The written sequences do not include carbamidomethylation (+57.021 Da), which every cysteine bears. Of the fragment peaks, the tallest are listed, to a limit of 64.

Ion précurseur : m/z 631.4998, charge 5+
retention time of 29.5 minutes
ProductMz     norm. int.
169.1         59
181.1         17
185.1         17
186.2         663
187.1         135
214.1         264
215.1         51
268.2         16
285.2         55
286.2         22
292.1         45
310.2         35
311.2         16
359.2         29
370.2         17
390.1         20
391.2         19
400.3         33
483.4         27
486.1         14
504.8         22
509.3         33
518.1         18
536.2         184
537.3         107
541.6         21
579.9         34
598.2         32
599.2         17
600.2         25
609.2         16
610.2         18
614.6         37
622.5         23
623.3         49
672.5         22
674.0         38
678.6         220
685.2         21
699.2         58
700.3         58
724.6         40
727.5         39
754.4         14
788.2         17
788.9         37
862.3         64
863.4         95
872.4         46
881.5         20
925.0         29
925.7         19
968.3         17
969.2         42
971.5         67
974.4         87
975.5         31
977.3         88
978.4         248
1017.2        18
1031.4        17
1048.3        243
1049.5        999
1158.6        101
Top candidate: RNVLDSSSDFPSSGEGATFTQSHHHLPSR [0.99]
Chemical formula: C133H201N43O47; Precursor mass error: -1.1 ppm; Share of listed intensity explained: 17%; Cleavages seen: 9 of 28; Protein's organism: Homo sapiens; Observed mass: 3152.463 Da; Stretches of unproven order: R1-L4, S7-D9, P11-S12, S13-T18, T20-L26, P27-R29
Annotation:
b19^2: 978.4
y19^3: 678.6
b9: 974.4
y16-18^2: 872.4
y20^3: 727.5
y11^2: 674.0
b5: 598.2
b9 iso1: 975.5
y3: 359.2
y17^2: 925.0
b4: 483.4
b6: 685.2

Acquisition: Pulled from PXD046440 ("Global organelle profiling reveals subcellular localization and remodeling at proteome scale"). Organisms in this study: Homo sapiens and Human coronavirus OC43. Sample conditions: strain: HEK293; material: cells. Enzyme: trypsin. Precursors were fragmented using HCD; instrument: Orbitrap Fusion Lumos. The fragment scans are low resolution (about ±0.5 m/z).